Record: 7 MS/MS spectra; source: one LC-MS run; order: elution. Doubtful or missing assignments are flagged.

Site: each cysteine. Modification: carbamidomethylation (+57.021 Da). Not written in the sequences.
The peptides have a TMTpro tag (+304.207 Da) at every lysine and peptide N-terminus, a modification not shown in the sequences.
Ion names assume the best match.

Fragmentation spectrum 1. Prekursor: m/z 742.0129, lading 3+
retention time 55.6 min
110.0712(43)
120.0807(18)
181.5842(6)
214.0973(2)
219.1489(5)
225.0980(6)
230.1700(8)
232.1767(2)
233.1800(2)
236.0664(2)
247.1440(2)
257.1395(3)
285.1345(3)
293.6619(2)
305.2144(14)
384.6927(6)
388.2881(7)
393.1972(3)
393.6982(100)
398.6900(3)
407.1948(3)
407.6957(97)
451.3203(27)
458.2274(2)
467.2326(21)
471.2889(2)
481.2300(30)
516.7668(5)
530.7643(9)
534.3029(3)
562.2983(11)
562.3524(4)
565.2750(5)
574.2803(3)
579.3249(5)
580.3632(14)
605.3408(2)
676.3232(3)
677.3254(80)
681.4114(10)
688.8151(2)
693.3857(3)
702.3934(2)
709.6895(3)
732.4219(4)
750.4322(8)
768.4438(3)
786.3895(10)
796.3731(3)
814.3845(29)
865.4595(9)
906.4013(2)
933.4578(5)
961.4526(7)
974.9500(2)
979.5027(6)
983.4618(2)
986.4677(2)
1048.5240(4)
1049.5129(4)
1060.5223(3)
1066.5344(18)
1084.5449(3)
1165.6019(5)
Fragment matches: [(451.3203, "y1 +K"), (580.3632, "y2 +E"), (681.4114, "y3 +T"), (562.2983, "b2 +PC"), (677.3254, "b3 +D"), (814.3845, "b4 +H"), (407.6957, "b4²⁺"), (961.4526, "b5 +F"), (481.2300, "b5²⁺"), (1060.5223, "b6 +V"), (530.7643, "b6²⁺"), (574.2803, "b7²⁺ +S"), (688.8151, "b9²⁺ +ND"), (562.3524, "y2-H2O"), (750.4322, "y4-H3PO4"), (865.4595, "y5-H3PO4"), (979.5027, "y6-H3PO4"), (1066.5344, "y7-H3PO4"), (1165.6019, "y8-H3PO4"), (796.3731, "b4-H2O"), (398.6900, "b4-H2O²⁺"), (565.2750, "b7-H2O²⁺"), (534.3029, "a2"), (786.3895, "a4"), (933.4578, "a5"), (219.1489, "internal FV-CO"), (247.1440, "internal FV"), (257.1395, "internal HF-CO"), (285.1345, "internal HF"), (110.0712, "imm. H"), (120.0807, "imm. F"), (305.2144, "cleaved tag")]
Likeliest peptide: PCDHFVSNDS(+79.97)TEK (confidence 0.90)
Monoisotopic mass: 2223.0164 Da
Intensity explained: 69%
Residues whose order the peaks leave open: P1-C2, N8-D9

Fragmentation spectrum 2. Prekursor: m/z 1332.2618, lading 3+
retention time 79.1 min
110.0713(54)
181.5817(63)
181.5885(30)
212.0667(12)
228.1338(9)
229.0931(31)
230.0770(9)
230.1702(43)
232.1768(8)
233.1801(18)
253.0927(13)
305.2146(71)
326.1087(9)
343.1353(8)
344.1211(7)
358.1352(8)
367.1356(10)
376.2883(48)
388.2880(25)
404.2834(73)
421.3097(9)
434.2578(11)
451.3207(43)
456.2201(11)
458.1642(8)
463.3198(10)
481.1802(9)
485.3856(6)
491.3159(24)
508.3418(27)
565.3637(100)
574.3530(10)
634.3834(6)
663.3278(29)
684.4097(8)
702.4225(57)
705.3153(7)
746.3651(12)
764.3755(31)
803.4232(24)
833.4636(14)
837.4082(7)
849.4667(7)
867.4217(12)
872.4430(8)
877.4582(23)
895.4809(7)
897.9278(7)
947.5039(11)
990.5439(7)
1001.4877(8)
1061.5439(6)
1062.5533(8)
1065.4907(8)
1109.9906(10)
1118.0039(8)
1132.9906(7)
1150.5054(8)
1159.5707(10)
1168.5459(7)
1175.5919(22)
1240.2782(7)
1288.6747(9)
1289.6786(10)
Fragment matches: [(451.3207, "y1 +K"), (508.3418, "y2 +G"), (565.3637, "y3 +G"), (702.4225, "y4 +H"), (833.4636, "y5 +M"), (947.5039, "y6 +N"), (1061.5439, "y7 +N"), (1175.5919, "y8 +N"), (1288.6747, "y9 +I"), (404.2834, "b1 +V"), (491.3159, "b2 +S"), (867.4217, "b5 +M(+15.99)ND"), (684.4097, "y4-H2O"), (574.3530, "b3-CH4SO"), (803.4232, "b5-CH4SO"), (1065.4907, "b7-H3PO4"), (376.2883, "a1"), (463.3198, "a2"), (228.1338, "internal LN"), (229.0931, "internal NN"), (230.0770, "internal ND"), (253.0927, "internal HD"), (343.1353, "internal NNN"), (344.1211, "internal DNN"), (367.1356, "internal NHD"), (456.2201, "internal INNN"), (458.1642, "internal DNNN"), (481.1802, "internal NNHD"), (110.0713, "imm. H"), (305.2146, "cleaved tag"), (1062.5533, "y7 13C"), (1289.6786, "y9 13C")]
Likeliest peptide: VSM(+15.99)NDS(+79.97)ELS(+79.97)LNNHDNNNDVIINNNMHGGK isolated at M+1 (confidence 0.50); or VSM(+15.99)NDS(+79.97)ELS(+79.97)LN(+0.98)NHDNNNDVIINNNMHGGK (confidence 0.10); or VSM(+15.99)NDS(+79.97)ELS(+79.97)LNN(+0.98)HDNNNDVIINNNMHGGK (confidence 0.05); or VSM(+15.99)NDS(+79.97)ELS(+79.97)LNNHDN(+0.98)NNDVIINNNMHGGK (confidence 0.05)
A deamidated peptide is hard to tell from a heavier isotope of the unmodified one.

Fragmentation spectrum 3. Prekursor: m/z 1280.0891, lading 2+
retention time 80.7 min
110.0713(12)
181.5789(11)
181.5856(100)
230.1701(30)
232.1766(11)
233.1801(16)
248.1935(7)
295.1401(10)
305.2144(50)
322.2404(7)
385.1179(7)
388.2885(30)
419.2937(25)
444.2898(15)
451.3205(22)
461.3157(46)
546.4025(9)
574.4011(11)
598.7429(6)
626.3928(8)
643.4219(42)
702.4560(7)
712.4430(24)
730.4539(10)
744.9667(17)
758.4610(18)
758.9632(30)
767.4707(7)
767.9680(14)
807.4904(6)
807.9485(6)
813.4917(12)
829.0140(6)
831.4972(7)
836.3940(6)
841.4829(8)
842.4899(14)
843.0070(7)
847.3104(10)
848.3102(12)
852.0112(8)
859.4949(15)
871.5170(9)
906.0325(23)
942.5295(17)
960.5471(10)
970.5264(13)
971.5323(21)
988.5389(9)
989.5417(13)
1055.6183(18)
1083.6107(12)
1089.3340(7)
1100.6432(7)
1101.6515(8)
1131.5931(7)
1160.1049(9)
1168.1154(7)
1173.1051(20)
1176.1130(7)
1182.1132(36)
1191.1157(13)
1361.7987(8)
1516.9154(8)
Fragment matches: [(451.3205, "y1 +K"), (461.3157, "b1 +R"), (574.4011, "b2 +L"), (702.4560, "b3 +Q"), (831.4972, "b4 +E"), (960.5471, "b5 +E"), (813.4917, "b4-H2O"), (942.5295, "b5-H2O"), (546.4025, "a2"), (305.2144, "cleaved tag")]
Likeliest peptide: RLQEEQNEECDEY(+79.97)K isolated at M+1 (confidence 0.60)

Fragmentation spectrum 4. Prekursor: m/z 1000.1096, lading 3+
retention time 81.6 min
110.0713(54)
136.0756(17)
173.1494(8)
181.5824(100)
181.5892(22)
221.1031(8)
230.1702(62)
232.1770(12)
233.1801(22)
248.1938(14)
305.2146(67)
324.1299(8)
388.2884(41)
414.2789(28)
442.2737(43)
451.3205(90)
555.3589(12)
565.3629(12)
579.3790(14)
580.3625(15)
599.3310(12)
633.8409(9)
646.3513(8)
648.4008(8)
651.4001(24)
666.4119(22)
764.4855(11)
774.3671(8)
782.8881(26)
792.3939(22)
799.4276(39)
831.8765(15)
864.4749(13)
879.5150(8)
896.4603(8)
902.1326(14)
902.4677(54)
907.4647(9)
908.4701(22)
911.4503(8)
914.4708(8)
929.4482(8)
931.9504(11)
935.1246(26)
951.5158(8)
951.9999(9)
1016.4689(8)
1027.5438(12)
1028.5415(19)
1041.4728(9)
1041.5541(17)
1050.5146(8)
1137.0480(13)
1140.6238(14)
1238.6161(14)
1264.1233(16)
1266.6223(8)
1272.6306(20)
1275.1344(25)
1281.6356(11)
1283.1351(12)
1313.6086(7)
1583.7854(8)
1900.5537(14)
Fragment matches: [(451.3205, "y1 +K"), (579.3790, "y2 +Q"), (666.4119, "y3 +S"), (442.2737, "b1 +H"), (555.3589, "b2 +L"), (799.4276, "b4 +ED"), (1041.5541, "b6 +LE"), (599.3310, "b7²⁺ +R"), (648.4008, "y3-H2O"), (864.4749, "y5-H3PO4"), (1027.5438, "y6-H3PO4"), (1140.6238, "y7-H3PO4"), (633.8409, "b8-H3PO4²⁺"), (774.3671, "b10-H3PO4²⁺"), (831.8765, "b11-H3PO4²⁺"), (414.2789, "a1"), (110.0713, "imm. H"), (136.0756, "imm. Y"), (305.2146, "cleaved tag")]
Likeliest peptide: HLEDLERS(+79.97)NS(+79.97)DIYS(+79.97)ESQK (confidence 0.90); or HLEDLERS(+79.97)NS(+79.97)DIYSES(+79.97)QK (confidence 0.05)
The site of the modification is ambiguous.
Monoisotopic mass: 2997.3056 Da
Intensity explained: 38%
Residues whose order the peaks leave open: E3-D4, L5-E6, S8-E15

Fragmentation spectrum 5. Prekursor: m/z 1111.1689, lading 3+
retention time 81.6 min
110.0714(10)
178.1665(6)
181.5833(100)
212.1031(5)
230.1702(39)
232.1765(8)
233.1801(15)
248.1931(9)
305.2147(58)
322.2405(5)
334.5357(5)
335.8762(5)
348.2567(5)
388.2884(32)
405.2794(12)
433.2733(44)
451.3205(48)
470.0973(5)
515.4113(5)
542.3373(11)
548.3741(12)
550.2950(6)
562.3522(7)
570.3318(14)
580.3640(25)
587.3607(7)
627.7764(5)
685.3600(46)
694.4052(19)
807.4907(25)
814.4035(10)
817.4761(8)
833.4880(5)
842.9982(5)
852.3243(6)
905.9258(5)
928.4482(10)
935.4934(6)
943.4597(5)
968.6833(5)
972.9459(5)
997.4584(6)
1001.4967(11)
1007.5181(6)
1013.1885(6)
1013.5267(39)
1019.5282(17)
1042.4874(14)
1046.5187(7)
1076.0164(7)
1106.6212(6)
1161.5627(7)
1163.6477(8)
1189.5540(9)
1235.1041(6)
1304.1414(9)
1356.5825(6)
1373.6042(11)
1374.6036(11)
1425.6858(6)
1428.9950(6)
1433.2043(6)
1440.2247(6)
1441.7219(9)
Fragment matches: [(451.3205, "y1 +K"), (580.3640, "y2 +E"), (694.4052, "y3 +N"), (807.4907, "y4 +L"), (433.2733, "b1 +Q"), (570.3318, "b2 +H"), (685.3600, "b3 +D"), (814.4035, "b4 +E"), (928.4482, "b5 +N"), (1042.4874, "b6 +N"), (1189.5540, "b7 +F"), (562.3522, "y2-H2O"), (1106.6212, "y7-H3PO4"), (1163.6477, "y8-H3PO4"), (1373.6042, "b9-H3PO4"), (405.2794, "a1"), (542.3373, "a2"), (1161.5627, "a7"), (110.0714, "imm. H"), (305.2147, "cleaved tag"), (1374.6036, "b9-H3PO4 13C")]
Likeliest peptide: QHDENNFS(+79.97)DKS(+79.97)GS(+79.97)MVLNEK (confidence 0.95)
Monoisotopic mass: 3330.4852 Da
Intensity explained: 46%
Residues whose order the peaks leave open: S8-V15

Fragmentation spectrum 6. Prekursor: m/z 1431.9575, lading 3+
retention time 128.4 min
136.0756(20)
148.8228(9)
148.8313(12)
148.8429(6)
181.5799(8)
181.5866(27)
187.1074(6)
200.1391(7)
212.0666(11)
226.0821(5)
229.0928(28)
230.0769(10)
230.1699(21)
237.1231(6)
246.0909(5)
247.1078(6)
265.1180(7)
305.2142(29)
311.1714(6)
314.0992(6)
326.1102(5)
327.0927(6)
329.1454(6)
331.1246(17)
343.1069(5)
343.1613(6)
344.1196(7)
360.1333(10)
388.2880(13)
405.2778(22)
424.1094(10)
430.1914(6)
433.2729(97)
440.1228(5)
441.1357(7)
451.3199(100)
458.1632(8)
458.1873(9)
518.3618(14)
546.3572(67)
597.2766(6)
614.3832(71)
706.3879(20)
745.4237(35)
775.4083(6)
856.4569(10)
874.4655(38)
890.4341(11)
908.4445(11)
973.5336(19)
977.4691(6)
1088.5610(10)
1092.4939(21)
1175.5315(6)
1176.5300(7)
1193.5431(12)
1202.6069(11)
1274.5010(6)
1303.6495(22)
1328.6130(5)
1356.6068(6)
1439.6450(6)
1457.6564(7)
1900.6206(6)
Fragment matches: [(451.3199, "y1 +K"), (614.3832, "y2 +Y"), (745.4237, "y3 +M"), (874.4655, "y4 +E"), (973.5336, "y5 +V"), (1088.5610, "y6 +D"), (1202.6069, "y7 +N"), (1303.6495, "y8 +T"), (433.2729, "b1 +Q"), (546.3572, "b2 +I"), (706.3879, "b3 +C"), (908.4445, "b5 +SD"), (856.4569, "y4-H2O"), (775.4083, "b4-H2O"), (890.4341, "b5-H2O"), (977.4691, "b6-H3PO4"), (1092.4939, "b7-H3PO4"), (1193.5431, "b8-H3PO4"), (1274.5010, "b8-NH3"), (1356.6068, "b9-H3PO4"), (1457.6564, "b10-H3PO4"), (405.2778, "a1"), (518.3618, "a2"), (229.0928, "internal NN"), (230.0769, "internal ND"), (237.1231, "internal TY-CO"), (246.0909, "internal NM"), (247.1078, "internal TY-H2O"), (265.1180, "internal TY"), (329.1454, "internal NDV"), (331.1246, "internal TND"), (343.1613, "internal VEN"), (344.1196, "internal NND"), (360.1333, "internal NNM"), (430.1914, "internal TNDV"), (458.1632, "internal NNND"), (458.1873, "internal NDVE"), (136.0756, "imm. Y"), (305.2142, "cleaved tag")]
Likeliest peptide: QICSDS(+79.97)DTYTYNNMNNNDVENITNDVEMYK isolated at M+1 (confidence 0.85); or QICS(+79.97)DSDTYTYNNMNNNDVENITNDVEMYK isolated at M+1 (confidence 0.10)
The site of the modification is ambiguous.
Monoisotopic mass: 4291.8518 Da
Intensity explained: 79%
Residues whose order the peaks leave open: S4-D5, S6-I22

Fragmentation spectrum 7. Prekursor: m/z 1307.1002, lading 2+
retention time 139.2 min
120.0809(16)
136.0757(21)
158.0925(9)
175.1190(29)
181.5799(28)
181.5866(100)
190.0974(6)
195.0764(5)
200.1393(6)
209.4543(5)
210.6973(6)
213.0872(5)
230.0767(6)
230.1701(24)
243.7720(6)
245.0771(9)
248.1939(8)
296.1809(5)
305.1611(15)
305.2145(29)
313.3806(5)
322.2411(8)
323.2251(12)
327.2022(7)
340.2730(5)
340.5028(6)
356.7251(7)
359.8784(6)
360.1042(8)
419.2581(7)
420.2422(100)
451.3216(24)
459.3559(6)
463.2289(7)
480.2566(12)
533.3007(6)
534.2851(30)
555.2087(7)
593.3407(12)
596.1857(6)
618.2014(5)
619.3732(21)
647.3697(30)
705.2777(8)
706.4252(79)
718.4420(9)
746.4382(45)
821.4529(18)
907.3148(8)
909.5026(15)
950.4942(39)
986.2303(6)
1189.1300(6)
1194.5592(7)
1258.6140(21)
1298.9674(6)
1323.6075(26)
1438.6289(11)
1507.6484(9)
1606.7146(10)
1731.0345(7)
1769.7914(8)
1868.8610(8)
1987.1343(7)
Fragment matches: [(175.1190, "y1 +R"), (480.2566, "y4 +SAF"), (593.3407, "y5 +I"), (706.4252, "y6 +L"), (821.4529, "y7 +D"), (950.4942, "y8 +E"), (1194.5592, "y10 +ED"), (1323.6075, "y11 +E"), (1438.6289, "y12 +D"), (420.2422, "b1 +N(+0.98)"), (534.2851, "b2 +N"), (647.3697, "b3 +I"), (746.4382, "b4 +V"), (158.0925, "y1-NH3"), (305.1611, "y2-NH3"), (463.2289, "y4-NH3"), (1507.6484, "y13-H2O"), (1606.7146, "y14-H2O"), (619.3732, "a3"), (718.4420, "a4"), (245.0771, "internal DE"), (327.2022, "internal NIV"), (360.1042, "internal DED"), (120.0809, "imm. F"), (136.0757, "imm. Y"), (305.2145, "cleaved tag")]
Likeliest peptide: N(+0.98)NIVY(+79.97)VSDEEDEDLISAFR (confidence 0.60); or NN(+0.98)IVY(+79.97)VSDEEDEDLISAFR (confidence 0.25)

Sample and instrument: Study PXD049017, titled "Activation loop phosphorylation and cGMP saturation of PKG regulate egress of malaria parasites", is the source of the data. Origin (species): Plasmodium falciparum 3D7. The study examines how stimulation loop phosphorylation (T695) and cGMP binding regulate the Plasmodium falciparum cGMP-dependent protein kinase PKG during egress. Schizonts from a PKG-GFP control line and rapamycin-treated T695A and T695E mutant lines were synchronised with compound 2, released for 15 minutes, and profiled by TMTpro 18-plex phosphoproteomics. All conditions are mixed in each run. Peptides were generated by digestion with trypsin. The mass spectrometer used was Orbitrap Eclipse, with HCD as the fragmentation method.